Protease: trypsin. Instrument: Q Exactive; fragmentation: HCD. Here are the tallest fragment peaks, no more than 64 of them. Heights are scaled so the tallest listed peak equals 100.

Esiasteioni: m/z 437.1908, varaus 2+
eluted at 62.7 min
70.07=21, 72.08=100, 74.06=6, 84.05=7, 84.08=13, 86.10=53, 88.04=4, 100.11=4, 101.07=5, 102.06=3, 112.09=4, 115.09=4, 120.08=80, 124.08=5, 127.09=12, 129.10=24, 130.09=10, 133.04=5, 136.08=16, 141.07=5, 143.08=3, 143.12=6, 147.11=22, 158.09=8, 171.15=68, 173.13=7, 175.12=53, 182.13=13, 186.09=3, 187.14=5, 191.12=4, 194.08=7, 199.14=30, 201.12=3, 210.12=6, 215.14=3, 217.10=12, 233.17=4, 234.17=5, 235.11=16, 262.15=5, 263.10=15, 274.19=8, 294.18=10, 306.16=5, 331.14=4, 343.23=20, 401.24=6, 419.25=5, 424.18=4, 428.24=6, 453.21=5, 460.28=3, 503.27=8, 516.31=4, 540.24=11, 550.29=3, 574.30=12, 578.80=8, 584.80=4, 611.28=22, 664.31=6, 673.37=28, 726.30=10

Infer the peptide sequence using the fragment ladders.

Given a precursor m/z of 437.1908 and a charge of 2+, the neutral mass equals 872.367 Da.

y series, read from the C-terminus, starting from water plus a proton (19.018):
y1 175.12: +156.10 = R
y3 453.21: +278.09 = a gap that fits D + Y, or F + M, or M + M(+15.99) (order open)
y4 540.24: +87.03 = S
y5 611.28: +71.04 = A
y6 726.30: +115.02 = D
The gap from the last y ion to the whole peptide (MH+) is 147.07, which corresponds to F

So far the sequence reads FDAS[278.09 Da]R, with masses in place of the unread parts.

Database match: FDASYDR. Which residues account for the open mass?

Gap 278.09 -> YD (278.090)
Its calculated mass is 872.366 Da, and the precursor gives 872.367.

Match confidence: 0.98
Ion assignments:
120.08,Imm-F
175.12,y1+
611.28,y5+
136.08,Imm-Y
235.11,a2+
263.10,b2+
540.24,y4+
726.30,y6+
158.09,y1-NH3+
453.21,y3+
112.09,Imm-R-NH3
88.04,Imm-D